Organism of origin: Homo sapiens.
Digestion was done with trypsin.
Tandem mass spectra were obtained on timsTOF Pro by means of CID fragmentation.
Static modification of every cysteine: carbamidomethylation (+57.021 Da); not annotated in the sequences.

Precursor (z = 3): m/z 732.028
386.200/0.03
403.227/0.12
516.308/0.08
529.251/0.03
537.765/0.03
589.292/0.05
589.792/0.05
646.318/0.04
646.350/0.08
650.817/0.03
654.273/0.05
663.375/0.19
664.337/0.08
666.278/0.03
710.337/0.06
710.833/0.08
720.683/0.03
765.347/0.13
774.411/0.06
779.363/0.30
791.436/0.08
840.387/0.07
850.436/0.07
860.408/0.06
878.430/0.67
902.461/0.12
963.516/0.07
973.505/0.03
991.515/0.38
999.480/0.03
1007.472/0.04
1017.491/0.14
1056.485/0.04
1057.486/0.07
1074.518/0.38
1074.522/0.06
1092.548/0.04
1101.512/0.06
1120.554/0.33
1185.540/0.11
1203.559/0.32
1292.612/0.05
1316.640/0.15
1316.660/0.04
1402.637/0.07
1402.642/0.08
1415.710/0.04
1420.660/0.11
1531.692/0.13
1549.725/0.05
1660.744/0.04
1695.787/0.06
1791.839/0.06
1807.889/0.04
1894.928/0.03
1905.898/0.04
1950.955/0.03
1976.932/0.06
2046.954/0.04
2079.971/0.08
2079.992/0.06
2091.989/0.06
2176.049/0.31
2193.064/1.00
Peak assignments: y4-NH3 at 386.200 | y4 at 403.227 | y5 at 516.308 | y10-NH3^2 at 529.251 | y10^2 at 537.765 | b11^2 at 589.292 | b11^2 M+1 at 589.792 | b6-H2O at 646.318 | y6-NH3 at 646.350 | y6 at 663.375 | b6 at 664.337 | y7-NH3 at 774.411 | b7 at 779.363 | y7 at 791.436 | a8 at 850.436 | b8 at 878.430 | y8-H2O at 902.461 | a9 at 963.516 | b9-H2O at 973.505 | b9 at 991.515 | y9-H2O at 999.480 | y9 at 1017.491 | y10-NH3 at 1057.486 | y10 at 1074.522 | b10 at 1120.554 | y11-H2O at 1185.540 | y11 at 1203.559 | y12 at 1316.640 | y13 at 1415.710 | b14 at 1531.692 | b15-H2O at 1660.744 | b16 at 1791.839 | y17 at 1894.928 | b17 at 1905.898 | b18 at 1976.932
Top candidate: LGEHNIDVLEGN[Ammonia-loss]EQFINAAK
Match confidence: 45%
Next best: LGEHNIDVLEGNEQ[Ammonia-loss]FINAAK (40%)
Too few site-determining ions to place the modification firmly.
Organism: Sus scrofa; Observed mass: 2193.062 Da